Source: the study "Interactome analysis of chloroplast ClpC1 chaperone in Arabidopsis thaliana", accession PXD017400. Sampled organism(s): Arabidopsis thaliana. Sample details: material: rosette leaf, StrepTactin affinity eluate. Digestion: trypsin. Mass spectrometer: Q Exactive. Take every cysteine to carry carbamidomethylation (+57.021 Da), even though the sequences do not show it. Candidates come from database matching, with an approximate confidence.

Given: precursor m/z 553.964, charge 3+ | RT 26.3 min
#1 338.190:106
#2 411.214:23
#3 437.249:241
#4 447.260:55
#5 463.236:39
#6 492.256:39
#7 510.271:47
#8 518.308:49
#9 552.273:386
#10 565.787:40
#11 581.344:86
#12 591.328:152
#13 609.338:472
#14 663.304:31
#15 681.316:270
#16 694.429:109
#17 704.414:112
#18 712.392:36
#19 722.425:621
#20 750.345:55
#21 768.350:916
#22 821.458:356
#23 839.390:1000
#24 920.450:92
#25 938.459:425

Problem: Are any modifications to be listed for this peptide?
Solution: No.

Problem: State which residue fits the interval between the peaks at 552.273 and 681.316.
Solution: The gap is 129.043, which matches glutamate (E), residue mass 129.043.

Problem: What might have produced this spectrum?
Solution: KFFSVIVASEDVYR (very high)

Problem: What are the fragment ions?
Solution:
437.249,y3
447.260,int(FSVI)
492.256,b4-H2O
510.271,b4
552.273,y4
581.344,a5
591.328,b5-H2O
609.338,b5
663.304,y5-H2O
681.316,y5
694.429,a6
704.414,b6-H2O
722.425,b6
750.345,y6-H2O
768.350,y6
839.390,y7
920.450,y8-H2O
938.459,y8

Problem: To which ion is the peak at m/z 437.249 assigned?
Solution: You are looking at y3 at m/z 437.249, which corresponds to the last 3 residues (VYR), charge 1+.